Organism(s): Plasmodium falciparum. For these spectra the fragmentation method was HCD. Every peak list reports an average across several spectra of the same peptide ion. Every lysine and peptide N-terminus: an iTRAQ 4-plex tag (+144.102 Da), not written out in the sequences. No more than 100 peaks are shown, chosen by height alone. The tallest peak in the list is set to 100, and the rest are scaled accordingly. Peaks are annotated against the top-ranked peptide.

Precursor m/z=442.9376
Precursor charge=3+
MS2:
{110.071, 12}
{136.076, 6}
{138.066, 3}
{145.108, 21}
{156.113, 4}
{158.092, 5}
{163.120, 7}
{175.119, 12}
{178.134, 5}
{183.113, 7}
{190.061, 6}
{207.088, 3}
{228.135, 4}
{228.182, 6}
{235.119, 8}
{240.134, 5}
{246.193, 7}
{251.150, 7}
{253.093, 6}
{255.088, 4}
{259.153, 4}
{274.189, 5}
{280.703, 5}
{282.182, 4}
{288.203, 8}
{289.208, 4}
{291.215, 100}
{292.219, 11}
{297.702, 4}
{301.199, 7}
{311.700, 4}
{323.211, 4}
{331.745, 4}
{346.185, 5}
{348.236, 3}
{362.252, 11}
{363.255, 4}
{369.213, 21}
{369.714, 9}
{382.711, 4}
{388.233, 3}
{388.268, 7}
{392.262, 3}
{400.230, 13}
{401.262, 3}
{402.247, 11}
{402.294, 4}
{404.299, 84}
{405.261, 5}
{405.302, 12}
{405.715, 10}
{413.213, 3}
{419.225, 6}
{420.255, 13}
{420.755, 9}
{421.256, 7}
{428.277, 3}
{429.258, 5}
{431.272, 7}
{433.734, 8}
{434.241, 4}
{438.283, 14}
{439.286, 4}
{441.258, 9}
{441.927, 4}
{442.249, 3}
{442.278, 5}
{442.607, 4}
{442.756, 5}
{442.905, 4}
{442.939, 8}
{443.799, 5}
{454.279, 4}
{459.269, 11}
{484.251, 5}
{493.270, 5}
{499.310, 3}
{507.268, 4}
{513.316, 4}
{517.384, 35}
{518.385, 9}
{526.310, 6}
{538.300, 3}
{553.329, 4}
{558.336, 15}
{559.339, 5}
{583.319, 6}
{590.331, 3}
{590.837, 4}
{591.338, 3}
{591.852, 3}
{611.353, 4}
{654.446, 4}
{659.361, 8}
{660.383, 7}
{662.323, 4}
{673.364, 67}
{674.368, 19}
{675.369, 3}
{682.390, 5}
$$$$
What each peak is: y1 = 291.215, y2 = 404.299, y3 = 517.384, y4 = 654.446, b1 = 259.153, b2 = 346.185, b3 = 459.269, b4 = 558.336, b5 = 673.364, b6(2+) = 405.715, y1-NH3 = 274.189, b3-H2O = 441.258, a3 = 431.272, prec(3+) = 442.939, HL internal = 251.150, DH internal = 253.093, immonium H = 110.071, tag ion = 145.108, y1+i = 292.219, y2+i = 405.302, y3+i = 518.385, b4+i = 559.339, b5+i = 674.368, b5+2i = 675.369
Putative IDs: {"NSLVDHLIK": 0.99}
PTMs: only the fixed ones | Molecular formula: C54[13C]6H103N15[15N]2O16 | Matched intensity: 52% | Bonds covered: 8 of 8 | Source protein: Eukaryotic translation initiation factor 2-alpha kinase PK4 (PK4, C6KTB8) | Organism: Plasmodium falciparum | Order not fixed by the main ion series: none